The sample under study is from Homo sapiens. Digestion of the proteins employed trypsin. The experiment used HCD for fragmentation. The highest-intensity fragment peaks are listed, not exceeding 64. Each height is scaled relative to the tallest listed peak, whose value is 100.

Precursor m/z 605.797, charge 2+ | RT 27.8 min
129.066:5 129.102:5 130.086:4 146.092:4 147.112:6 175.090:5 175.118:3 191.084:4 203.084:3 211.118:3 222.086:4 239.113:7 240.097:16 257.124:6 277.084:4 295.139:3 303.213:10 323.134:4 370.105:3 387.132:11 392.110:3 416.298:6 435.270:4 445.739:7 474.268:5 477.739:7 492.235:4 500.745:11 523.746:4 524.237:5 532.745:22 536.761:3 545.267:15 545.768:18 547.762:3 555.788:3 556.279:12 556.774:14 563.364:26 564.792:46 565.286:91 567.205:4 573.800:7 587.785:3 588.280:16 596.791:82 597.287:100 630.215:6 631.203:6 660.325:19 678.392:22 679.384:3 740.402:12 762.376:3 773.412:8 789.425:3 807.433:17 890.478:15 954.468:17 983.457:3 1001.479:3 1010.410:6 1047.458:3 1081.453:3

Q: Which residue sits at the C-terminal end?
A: Lysine (K).

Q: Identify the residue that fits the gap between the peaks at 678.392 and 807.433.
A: For a gap of 129.041, the match is glutamate (E), with residue mass 129.043.

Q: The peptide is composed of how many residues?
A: The peptide has 9 residues.

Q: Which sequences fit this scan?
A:
  QQM(ox)EDFLRK (confidence 99%)

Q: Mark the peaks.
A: 129.10 (y1-H2O+), 130.09 (y1-NH3+), 147.11 (y1+), 239.11 (b2-H2O+), 240.10 (b2-NH3+), 257.12 (b2+), 277.08 (internal-M(ox)E), 303.21 (y2+), 387.13 (b3-NH3+), 392.11 (internal-M(ox)ED), 416.30 (y3+), 445.74 (y7-CH4SO++), 477.74 (y7++), 532.75 (b8++), 563.36 (y4+), 573.80 (p-CH4SO++), 596.79 (p-H2O++), 597.29 (p-NH3++), 630.22 (b5-H2O+), 631.20 (b5-NH3+), 678.39 (y5+), 789.43 (y6-H2O+), 807.43 (y6+), 954.47 (y7+), 1047.46 (b8-NH3+)

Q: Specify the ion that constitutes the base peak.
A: The peak at m/z 597.287 is the ion p-NH3++, which here means the whole peptide after loss of ammonia.

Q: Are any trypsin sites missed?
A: The count is 1, after R8.

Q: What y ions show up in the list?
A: y1, y2, y3, y4, y5, y6 and y7.